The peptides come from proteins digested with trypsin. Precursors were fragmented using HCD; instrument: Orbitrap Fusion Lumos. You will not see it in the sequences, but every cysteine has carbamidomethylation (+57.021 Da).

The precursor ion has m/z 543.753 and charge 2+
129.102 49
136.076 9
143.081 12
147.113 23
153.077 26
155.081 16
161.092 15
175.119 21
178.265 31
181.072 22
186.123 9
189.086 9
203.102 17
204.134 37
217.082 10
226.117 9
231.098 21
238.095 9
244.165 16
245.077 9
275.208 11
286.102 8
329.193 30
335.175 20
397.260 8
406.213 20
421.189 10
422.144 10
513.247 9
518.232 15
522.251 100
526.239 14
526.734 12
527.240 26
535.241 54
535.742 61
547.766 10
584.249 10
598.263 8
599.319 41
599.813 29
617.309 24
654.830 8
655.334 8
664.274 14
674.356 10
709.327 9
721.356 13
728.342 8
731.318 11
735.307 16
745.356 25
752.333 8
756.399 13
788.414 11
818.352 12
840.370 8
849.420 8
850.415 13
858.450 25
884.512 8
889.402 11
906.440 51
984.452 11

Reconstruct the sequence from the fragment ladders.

The precursor ion at m/z 543.753 carries charge 2+, so its neutral mass is 1085.491 Da.

y ions read from the C-terminal end; the starting point is water plus a proton (19.018):
y1 147.113: +128.095 = K
y2 204.134: +57.021 = G
y3 335.175: +131.041 = M
y4 406.213: +71.038 = A
y? 849.420: +443.207 = unidentified residues
y? 906.440: +57.020 = G
From: last y ion; to: whole peptide (MH+); difference: 180.06 = H with the terminal +43.01

b series, reading in from the N-terminus, initial value a proton (1.007):
b1 181.072: +180.065 = H with the terminal +43.01
b2 238.095: +57.023 = G
b? 752.333: +514.238 = unidentified residues
Between the last b ion and the whole peptide (MH+ - H2O): 316.16 = unidentified residues

That gives (+43.01)-HG<gap 443.207>AMGK; these steps do not settle the rest.

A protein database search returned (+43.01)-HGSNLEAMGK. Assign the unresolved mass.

Gap 443.207 -> SNLE (443.202)
The whole peptide comes to 1085.492 Da, against 1085.491 measured.

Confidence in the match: very likely
Marked peaks:
y1-H2O: 129.102
y1: 147.113
a1: 153.077
b1: 181.072
y2-H2O: 186.123
y2: 204.134
b2: 238.095
y3: 335.175
y4: 406.213
b4-NH3: 422.144
y5-NH3: 518.232
precursor-NH3(2+): 535.241
precursor-NH3(2+) iso1: 535.742
b6-NH3: 664.274
b7-NH3: 735.307
y7-NH3: 745.356
b7: 752.333
y8: 849.420
y9-NH3: 889.402
y9: 906.440